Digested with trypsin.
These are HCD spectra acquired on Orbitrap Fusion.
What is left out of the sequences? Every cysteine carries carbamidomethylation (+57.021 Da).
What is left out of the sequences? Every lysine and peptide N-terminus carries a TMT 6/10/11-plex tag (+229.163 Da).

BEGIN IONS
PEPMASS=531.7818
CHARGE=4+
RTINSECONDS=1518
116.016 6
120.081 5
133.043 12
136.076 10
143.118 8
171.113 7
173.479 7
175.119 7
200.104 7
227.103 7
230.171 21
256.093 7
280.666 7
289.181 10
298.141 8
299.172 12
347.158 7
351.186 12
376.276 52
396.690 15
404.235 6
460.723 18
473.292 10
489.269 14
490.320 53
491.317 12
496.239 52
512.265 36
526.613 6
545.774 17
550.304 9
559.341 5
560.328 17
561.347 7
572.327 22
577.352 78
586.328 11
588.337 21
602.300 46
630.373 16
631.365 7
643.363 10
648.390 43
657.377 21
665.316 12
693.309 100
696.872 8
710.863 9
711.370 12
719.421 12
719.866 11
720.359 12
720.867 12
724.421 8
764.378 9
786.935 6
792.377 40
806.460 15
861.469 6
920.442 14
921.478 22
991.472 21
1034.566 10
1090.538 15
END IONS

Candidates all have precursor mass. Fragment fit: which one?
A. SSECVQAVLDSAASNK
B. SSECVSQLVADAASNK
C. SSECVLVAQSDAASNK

The answer is A, SSECVQAVLDSAASNK. Matching the b and y ions to the spectrum gives 15 for A, 9 for B and 10 for C.

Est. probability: 99%
Peak identities:
| m/z | ion |
|---|---|
| 376.276 | y(1) +K |
| 490.320 | y(2) +N |
| 577.352 | y(3) +S |
| 289.181 | y(3)^2 |
| 648.390 | y(4) +A |
| 719.421 | y(5) +A |
| 806.460 | y(6) +S |
| 921.478 | y(7) +D |
| 1034.566 | y(8) +L |
| 404.235 | b(2) +SS |
| 693.309 | b(4) +EC |
| 792.377 | b(5) +V |
| 920.442 | b(6) +Q |
| 991.472 | b(7) +A |
| 1090.538 | b(8) +V |
| 473.292 | y(2)-NH3 |
| 559.341 | y(3)-H2O |
| 560.328 | y(3)-NH3 |
| 280.666 | y(3)-NH3^2 |
| 630.373 | y(4)-H2O |
| 631.365 | y(4)-NH3 |
| 665.316 | a(4) |
| 764.378 | a(5) |
| 143.118 | internal AV-CO |
| 171.113 | internal AV |
| 200.104 | internal QA |
| 299.172 | internal VQA |
| 133.043 | C(cam) immonium |
| 230.171 | whole tag |